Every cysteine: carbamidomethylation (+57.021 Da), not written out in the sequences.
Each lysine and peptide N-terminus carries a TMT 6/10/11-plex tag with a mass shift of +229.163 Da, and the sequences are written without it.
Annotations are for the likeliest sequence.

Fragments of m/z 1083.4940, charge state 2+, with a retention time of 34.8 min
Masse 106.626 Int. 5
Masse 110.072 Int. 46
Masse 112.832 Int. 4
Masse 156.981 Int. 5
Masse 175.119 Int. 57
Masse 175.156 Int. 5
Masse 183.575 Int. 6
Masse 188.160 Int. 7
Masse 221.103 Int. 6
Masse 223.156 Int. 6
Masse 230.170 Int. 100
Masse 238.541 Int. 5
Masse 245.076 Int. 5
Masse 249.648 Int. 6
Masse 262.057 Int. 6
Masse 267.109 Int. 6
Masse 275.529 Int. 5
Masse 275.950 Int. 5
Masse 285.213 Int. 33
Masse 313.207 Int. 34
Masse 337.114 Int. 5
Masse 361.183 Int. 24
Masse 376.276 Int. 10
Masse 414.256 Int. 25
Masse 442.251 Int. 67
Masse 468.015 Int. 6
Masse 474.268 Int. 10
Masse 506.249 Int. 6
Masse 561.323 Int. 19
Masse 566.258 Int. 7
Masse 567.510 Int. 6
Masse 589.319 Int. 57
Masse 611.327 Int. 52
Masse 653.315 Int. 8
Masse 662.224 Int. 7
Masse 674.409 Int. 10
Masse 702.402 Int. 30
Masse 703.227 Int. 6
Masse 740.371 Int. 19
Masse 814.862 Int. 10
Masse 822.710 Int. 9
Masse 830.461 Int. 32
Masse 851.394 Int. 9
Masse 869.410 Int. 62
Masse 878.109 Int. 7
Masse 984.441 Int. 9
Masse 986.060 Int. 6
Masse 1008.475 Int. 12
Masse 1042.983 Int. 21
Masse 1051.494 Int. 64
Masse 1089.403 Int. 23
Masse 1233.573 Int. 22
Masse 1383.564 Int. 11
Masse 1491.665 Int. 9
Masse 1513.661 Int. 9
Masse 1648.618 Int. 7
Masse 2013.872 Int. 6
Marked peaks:
m/z 110.072: imm. H
m/z 175.119: y1
m/z 230.170: tag ion
m/z 361.183: y3
m/z 442.251: b2-CH4SO
m/z 474.268: y4
m/z 506.249: b2
m/z 589.319: b3-CH4SO
m/z 611.327: y5
m/z 653.315: b3
m/z 702.402: b4-CH4SO
m/z 740.371: y6
m/z 830.461: b5-CH4SO
m/z 851.394: y7-H2O
m/z 869.410: y7
m/z 984.441: y8
m/z 1051.494: precursor-CH4SO++
m/z 1233.573: b8-CH4SO
m/z 1383.564: y11-NH3
m/z 1491.665: b10-CH4SO
m/z 1513.661: y12
Best hit: M[+15.9949]EFLQCQDEEHIGER, probability 99%
Chemical formula: C87[13C]4H141N24[15N]O32S2
Mass error: +0.6 ppm
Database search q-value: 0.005
From protein: Isoform 3 of Titin (Ttn, A2ASS6-3)
Taxon: Mus musculus

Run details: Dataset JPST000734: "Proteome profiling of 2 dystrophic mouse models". The sample under study is from Mus musculus. The proteins underwent trypsin digestion. Which instrument and fragmentation? Q Exactive and HCD.